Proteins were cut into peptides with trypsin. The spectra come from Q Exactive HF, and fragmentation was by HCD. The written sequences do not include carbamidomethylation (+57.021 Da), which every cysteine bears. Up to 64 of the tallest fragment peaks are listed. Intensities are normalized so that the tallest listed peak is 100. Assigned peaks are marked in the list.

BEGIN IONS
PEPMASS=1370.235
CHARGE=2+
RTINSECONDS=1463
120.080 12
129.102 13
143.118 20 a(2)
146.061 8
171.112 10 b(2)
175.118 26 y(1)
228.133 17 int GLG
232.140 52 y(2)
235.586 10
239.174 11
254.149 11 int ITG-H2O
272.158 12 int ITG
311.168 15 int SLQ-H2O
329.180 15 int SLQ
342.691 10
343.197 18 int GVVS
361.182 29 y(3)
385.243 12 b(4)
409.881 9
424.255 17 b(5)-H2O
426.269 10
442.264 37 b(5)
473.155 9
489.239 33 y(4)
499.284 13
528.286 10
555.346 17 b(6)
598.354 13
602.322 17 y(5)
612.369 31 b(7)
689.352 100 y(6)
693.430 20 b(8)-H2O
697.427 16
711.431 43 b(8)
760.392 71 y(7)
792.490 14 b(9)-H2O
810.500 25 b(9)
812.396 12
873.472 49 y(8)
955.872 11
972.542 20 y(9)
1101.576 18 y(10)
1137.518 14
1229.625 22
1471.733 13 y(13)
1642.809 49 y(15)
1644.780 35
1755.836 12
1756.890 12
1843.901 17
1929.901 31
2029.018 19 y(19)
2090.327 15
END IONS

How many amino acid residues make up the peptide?
The peptide has 27 residues.

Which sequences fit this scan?
AVITGLGVVSSIGNNQQEVLASLQEGR, 0.98